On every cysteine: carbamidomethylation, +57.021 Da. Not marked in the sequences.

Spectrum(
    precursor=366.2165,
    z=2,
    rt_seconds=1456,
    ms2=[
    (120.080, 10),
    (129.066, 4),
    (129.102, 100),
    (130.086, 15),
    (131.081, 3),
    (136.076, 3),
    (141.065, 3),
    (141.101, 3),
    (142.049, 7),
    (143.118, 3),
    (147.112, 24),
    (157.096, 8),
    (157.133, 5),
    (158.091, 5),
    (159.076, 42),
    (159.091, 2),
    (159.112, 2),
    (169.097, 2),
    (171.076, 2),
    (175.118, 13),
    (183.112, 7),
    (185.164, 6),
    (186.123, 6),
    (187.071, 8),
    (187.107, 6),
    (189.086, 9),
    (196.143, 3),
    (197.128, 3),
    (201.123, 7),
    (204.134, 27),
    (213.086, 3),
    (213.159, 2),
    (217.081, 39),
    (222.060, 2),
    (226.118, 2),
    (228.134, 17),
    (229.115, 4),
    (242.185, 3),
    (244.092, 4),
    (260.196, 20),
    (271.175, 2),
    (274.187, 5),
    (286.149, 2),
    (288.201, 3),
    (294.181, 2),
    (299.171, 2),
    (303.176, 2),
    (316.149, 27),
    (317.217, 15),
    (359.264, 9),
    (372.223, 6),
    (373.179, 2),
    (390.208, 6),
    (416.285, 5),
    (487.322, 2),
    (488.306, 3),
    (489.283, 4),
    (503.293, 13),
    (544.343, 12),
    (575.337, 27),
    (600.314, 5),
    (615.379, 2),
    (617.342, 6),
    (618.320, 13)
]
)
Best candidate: GVSEVLK
Estimated probability: 0.60
Could also be: GVSEVIK (0.40)
Neutral mass: 730.418 Da
What each peak is (best match): y1 at 147.11; y2 at 260.20; y3 at 359.26; y4 at 488.31; y5 at 575.34; b2 at 157.10; y1-17 at 130.09; y2-18 at 242.19; b3-18 at 226.12; a2 at 129.10; int(VSE) at 316.15

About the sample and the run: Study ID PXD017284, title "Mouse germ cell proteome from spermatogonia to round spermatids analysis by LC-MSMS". Species sampled: Mus musculus. Lysis in urea/thiourea/SDS buffer, DTT reduction, IAM alkylation, trypsin digestion; high-pH reversed-phase fractionation into five fractions; Ultimate 3000 nanoLC with Q Exactive HF data-dependent MS/MS. Proteolysis was carried out with trypsin. The instrument was Q Exactive HF, and the fragmentation method was HCD.